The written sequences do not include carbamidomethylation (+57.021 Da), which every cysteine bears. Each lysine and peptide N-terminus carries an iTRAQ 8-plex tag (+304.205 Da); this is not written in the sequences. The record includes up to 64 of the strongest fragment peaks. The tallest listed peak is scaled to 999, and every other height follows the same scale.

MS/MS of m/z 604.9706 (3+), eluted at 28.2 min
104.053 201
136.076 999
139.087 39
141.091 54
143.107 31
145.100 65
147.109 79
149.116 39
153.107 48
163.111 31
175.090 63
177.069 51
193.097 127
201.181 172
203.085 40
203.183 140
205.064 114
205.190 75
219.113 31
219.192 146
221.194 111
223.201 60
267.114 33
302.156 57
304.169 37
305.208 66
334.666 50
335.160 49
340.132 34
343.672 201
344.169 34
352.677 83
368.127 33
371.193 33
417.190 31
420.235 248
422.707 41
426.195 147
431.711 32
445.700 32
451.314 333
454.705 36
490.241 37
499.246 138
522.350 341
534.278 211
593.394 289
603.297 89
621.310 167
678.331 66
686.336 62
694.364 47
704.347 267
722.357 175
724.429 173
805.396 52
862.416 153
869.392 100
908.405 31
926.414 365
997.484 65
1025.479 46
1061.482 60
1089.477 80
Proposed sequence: DNSTM[Oxidation]GYMAAK, probability 99%
Mods: oxidation on M5 | Mass error: -5.9 ppm | Explained intensity: 65% | Cleavages seen: 10 of 10 | Precursor neutral mass: 1811.890 Da | Order not shown by the fragments: none
Peaks accounted for: 451.314 y_1, 522.350 y_2, 593.394 y_3, 724.429 y_4, 420.235 b_1, 534.278 b_2, 621.310 b_3, 722.357 b_4, 869.392 b_5, 926.414 b_6, 1089.477 b_7, 603.297 b_3-H2O, 704.347 b_4-H2O, 805.396 b_5-CH4SO, 862.416 b_6-CH4SO, 908.405 b_6-H2O, 1025.479 b_7-CH4SO, 694.364 a_4, 1061.482 a_7, 175.090 int MA-CO, 177.069 int M[Oxidation]G-CO, 203.085 int MA, 205.064 int M[Oxidation]G, 368.127 int M[Oxidation]GY, 104.053 immonium M, 136.076 immonium Y, 305.208 cleaved tag

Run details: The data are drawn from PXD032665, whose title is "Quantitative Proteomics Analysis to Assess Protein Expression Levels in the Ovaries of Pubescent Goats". The sample comes from Capra hircus. Protein cleavage by trypsin. MS instrument: Q Exactive HF.